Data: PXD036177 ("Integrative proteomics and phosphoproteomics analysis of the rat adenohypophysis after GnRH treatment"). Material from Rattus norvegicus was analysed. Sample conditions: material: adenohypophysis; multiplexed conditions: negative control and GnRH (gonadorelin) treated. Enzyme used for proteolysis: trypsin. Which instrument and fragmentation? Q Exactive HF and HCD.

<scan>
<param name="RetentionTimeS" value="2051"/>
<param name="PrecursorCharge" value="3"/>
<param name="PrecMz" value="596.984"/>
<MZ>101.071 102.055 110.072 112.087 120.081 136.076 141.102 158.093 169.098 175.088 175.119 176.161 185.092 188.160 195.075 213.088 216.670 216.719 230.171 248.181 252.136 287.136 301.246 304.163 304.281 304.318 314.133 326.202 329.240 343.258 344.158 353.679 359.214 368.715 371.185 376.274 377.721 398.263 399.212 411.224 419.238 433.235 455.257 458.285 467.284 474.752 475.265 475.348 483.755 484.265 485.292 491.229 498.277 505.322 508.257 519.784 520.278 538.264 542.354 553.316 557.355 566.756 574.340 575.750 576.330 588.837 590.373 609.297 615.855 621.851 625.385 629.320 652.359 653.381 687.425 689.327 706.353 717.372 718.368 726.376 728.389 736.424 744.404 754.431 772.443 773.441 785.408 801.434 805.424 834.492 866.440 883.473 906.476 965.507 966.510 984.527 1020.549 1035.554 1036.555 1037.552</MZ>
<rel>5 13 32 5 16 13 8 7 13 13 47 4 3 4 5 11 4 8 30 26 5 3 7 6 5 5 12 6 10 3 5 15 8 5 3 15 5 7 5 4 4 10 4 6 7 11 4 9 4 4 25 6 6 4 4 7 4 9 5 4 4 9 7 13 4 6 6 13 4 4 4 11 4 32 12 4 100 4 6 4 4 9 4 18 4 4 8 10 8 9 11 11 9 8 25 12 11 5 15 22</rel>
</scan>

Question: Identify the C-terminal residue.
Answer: Arginine (R)

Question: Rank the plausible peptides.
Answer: [+229.1629]-PASPATETVPAFSER
Match probability: 0.99
Alternatives: none close

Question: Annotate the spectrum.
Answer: 706.353 -> y6; 175.119 -> y1; 653.381 -> b5; 230.171 -> whole tag; 966.510 -> b8-H2O; 485.292 -> b3; 754.431 -> b6; 120.081 -> imm. F; 353.679 -> y6 2+; 102.055 -> imm. E; 609.297 -> y5; 984.527 -> b8; 883.473 -> b7; 736.424 -> b6-H2O; 538.264 -> y4; 906.476 -> y8; 805.424 -> y7; 467.284 -> b3-H2O; 158.093 -> y1-NH3; 398.263 -> b2; 304.163 -> y2; 112.087 -> imm. R-NH3; 689.327 -> y6-NH3; 625.385 -> a5; 287.136 -> y2-NH3

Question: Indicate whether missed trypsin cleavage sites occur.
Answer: Count: 0.